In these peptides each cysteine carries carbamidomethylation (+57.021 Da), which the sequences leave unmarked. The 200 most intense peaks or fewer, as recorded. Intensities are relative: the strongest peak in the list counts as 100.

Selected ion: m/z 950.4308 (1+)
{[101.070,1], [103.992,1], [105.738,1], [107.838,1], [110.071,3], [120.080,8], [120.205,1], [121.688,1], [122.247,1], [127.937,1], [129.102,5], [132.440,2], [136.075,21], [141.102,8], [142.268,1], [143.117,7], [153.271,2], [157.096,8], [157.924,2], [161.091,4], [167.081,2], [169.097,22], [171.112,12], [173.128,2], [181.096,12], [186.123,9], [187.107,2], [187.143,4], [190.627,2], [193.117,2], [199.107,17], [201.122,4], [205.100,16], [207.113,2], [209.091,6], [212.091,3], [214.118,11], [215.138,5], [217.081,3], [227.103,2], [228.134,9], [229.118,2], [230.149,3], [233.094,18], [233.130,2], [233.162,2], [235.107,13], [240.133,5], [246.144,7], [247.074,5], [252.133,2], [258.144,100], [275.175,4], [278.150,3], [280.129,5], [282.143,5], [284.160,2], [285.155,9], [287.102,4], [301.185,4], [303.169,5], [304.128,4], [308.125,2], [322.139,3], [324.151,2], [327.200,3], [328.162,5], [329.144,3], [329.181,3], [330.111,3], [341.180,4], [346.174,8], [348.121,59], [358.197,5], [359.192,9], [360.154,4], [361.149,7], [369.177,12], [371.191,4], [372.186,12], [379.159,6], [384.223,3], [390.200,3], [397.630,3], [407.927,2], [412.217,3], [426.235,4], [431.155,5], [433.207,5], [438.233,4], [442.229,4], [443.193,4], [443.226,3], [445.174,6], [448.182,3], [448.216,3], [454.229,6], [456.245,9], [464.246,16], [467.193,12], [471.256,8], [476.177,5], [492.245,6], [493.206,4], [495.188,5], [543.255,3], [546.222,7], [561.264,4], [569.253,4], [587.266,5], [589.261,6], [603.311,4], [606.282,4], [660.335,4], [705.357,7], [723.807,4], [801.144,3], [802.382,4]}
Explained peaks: y2 +AA 161.091; y3 +P 258.144; y4 +T 359.192; y5 +P 456.245; y6 +F 603.311; b2 +TM 233.094; b3 +D 348.121; b4 +F 495.188; y3-H2O 240.133; y4-H2O 341.180; y5-H2O 438.233; a2 205.100; a4 467.193; int(FPT-H2O) 328.162; int(FPT) 346.174; int(DFP) 360.154; int(FPTP) 443.226; imm. F 120.080
Peptide candidates:
* TMDFPTPAA - very high
Modifications: none | Molecular formula: C42H63N9O14S | Monoisotopic mass: 949.4215 Da | Precursor error: +2.1 ppm | Matched intensity: 36% | Cleavages seen: 6 of 8 | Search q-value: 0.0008 | Observed mass: 949.424 Da | Order not fixed by the main ion series: T1-M2

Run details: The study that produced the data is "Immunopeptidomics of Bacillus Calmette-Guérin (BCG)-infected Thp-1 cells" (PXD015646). Sample details: organism: Homo sapiens infected with Mycobacterium bovis BCG; strain: THP-1; material: macrophage-like cells (PMA-differentiated); treatment: infection with BCG-GFP; extract: HLA class I-bound peptides (W6/32 immunoprecipitation); fraction: pooled odd HPLC fractions. The peptides were measured without protease digestion. Recorded on Orbitrap Fusion Lumos.